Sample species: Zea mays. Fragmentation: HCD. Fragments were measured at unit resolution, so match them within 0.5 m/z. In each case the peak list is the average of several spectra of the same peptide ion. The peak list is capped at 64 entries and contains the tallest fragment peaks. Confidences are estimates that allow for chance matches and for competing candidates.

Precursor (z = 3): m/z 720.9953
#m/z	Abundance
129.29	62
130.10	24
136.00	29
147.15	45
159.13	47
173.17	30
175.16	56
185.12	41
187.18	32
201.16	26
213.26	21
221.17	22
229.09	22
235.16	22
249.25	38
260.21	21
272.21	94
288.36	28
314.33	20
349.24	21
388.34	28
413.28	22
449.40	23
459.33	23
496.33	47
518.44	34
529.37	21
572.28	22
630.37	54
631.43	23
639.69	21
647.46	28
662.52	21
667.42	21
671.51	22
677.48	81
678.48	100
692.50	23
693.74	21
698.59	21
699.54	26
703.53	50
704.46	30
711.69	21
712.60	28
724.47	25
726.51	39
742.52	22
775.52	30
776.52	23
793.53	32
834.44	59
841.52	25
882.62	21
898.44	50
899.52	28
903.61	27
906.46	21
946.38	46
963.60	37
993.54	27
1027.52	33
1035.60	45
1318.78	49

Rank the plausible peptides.
PSSHSPVTIEVEGDETM[+15.9949]SSR (near certain)

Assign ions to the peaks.
175.16 y1 | 349.24 y3 | 726.51 y6 | 841.52 y7 | 898.44 y8 | 1027.52 y9 | 185.12 b2 | 272.21 b3 | 692.50 b7 | 793.53 b8 | 906.46 b9 | 1035.60 b10 | 518.44 b10²⁺ | 496.33 y4 or b5 | 899.52 y8 13C

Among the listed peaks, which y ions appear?
y1, y3, y6, y7, y8 and y9.